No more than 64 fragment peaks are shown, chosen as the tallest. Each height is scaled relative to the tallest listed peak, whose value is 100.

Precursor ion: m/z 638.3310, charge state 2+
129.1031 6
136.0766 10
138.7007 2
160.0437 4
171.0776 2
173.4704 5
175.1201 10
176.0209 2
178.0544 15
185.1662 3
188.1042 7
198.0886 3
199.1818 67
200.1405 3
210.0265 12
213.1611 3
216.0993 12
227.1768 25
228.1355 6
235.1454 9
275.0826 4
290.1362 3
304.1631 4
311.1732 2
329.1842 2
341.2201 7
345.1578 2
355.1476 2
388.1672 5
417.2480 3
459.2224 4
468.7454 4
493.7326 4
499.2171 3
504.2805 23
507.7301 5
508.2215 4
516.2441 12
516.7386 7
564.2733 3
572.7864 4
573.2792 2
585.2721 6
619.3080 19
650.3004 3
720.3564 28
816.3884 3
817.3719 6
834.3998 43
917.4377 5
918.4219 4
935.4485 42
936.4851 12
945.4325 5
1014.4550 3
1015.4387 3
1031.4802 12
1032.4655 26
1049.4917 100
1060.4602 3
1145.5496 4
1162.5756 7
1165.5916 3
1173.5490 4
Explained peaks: 1049.4917 y9 | 199.1818 a2 | 834.3998 y7 | 935.4485 y8 | 720.3564 y6 | 1032.4655 y9-NH3 | 227.1768 b2 | 504.2805 y4 | 619.3080 y5 | 516.2441 y9-H2O++ | 1031.4802 y9-H2O | 216.0993 int NT | 175.1201 y1 | 188.1042 int NT-CO | 341.2201 b3 | 1162.5756 y10 | 516.7386 y9-NH3++ | 228.1355 int LN | 817.3719 y7-NH3 | 917.4377 y8-H2O | 459.2224 y8-H2O++ | 1145.5496 y10-NH3 | 572.7864 y10-H2O++ | 304.1631 y2 | 918.4219 y8-NH3 | 198.0886 int NT-H2O | 816.3884 y7-H2O | 417.2480 y3 | 200.1405 int LN-CO | 573.2792 y10-NH3++ | 329.1842 int LNT | 311.1732 int LNT-H2O
Candidates, best first: {"LLNTNTDSLER": "99%"}
Theoretical neutral mass: 1274.6466 Da
Share of listed intensity explained: 77%
Backbone bonds with an ion: 10 of 10
Precursor neutral mass: 1274.647 Da
Order not fixed by the main ion series: none

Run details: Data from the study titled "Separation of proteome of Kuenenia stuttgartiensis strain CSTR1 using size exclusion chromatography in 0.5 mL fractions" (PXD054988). The sample under study is from Candidatus Kuenenia stuttgartensis. Recorded for this sample: run type: fraction series; strain: CSTR1; material: cell extract; extract: size exclusion fraction F4 (0.5 mL); fraction: F4. For digestion, trypsin was used. The measurements used Orbitrap Fusion as the mass spectrometer and HCD for fragmentation.